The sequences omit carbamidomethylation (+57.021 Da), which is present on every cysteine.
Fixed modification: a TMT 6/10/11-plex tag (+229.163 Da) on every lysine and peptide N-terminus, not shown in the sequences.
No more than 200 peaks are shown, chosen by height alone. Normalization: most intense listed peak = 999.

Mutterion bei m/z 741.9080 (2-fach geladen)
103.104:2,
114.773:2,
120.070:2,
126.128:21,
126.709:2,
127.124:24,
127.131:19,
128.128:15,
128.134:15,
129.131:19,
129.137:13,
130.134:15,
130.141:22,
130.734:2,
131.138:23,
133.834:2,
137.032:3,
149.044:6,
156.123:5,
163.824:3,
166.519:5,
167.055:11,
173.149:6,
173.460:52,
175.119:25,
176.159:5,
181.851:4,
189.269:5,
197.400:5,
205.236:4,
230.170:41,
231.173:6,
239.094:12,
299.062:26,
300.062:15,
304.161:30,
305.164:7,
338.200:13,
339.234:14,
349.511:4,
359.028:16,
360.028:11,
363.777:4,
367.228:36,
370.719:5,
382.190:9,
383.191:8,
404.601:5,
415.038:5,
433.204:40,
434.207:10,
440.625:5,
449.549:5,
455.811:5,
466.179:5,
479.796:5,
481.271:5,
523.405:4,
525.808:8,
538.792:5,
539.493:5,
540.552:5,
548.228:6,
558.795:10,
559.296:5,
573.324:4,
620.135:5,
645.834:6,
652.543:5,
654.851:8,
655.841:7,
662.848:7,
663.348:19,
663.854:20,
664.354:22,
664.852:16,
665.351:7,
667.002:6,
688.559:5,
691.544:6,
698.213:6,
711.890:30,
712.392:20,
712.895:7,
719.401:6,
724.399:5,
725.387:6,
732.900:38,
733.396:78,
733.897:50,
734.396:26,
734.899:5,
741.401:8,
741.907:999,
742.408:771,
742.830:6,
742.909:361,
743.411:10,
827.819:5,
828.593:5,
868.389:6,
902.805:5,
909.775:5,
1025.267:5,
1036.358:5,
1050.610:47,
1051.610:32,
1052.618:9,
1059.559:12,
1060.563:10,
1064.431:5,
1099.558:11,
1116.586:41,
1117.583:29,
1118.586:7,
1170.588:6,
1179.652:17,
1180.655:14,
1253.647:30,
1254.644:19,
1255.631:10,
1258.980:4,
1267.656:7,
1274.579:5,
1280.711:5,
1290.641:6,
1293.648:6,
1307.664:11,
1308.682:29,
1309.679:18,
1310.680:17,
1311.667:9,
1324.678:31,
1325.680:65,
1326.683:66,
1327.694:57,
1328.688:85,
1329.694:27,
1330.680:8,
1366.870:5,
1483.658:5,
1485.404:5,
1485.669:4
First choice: HGGPKDEER 0.99
Formula: C57[13C]8H105N17[15N]2O20; Mass error: +1.5 ppm; Bonds covered: 7 of 8; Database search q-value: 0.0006; Protein's organism: Homo sapiens; Order taken from the database: P4-K5
Explained peaks: reporter ion = 126.128; reporter ion = 127.124; reporter ion = 127.131; reporter ion = 128.128; reporter ion = 128.134; reporter ion = 129.131; reporter ion = 129.137; reporter ion = 130.134; reporter ion = 130.141; reporter ion = 131.138; y1 = 175.119; intact tag = 230.170; intact tag isotope = 231.173; y2 = 304.161; y2 isotope = 305.164; a1 = 339.234; b1 = 367.228; y3 = 433.204; y3 isotope = 434.207; b3 = 481.271; b6^2 = 525.808; y4 = 548.228; y8^2 = 558.795; y8^2 isotope = 559.296; b8^2 = 654.851; precursor-H2O^2 = 732.900; precursor-NH3^2 = 733.396; precursor-NH3^2 isotope = 733.897; precursor-NH3^2 2nd isotope = 734.396; precursor-NH3^2 3rd isotope = 734.899; precursor^2 = 741.907; precursor^2 isotope = 742.408; precursor^2 2nd isotope = 742.909; precursor^2 3rd isotope = 743.411; b6 = 1050.610; b6 isotope = 1051.610; b6 2nd isotope = 1052.618; y7 = 1059.559; y7 isotope = 1060.563; y8-NH3 = 1099.558; y8 = 1116.586; y8 isotope = 1117.583; y8 2nd isotope = 1118.586; b7 = 1179.652; b7 isotope = 1180.655; b8 = 1308.682; b8 isotope = 1309.679; b8 2nd isotope = 1310.680

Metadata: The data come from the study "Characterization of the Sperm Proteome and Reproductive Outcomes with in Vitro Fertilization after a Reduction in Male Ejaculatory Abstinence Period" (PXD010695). The origin of the sample is Homo sapiens. The sample: material: sperm from semen; clinical group: normal. Peptides were produced with trypsin as the protease. Instrument = Orbitrap Fusion; fragmentation = HCD.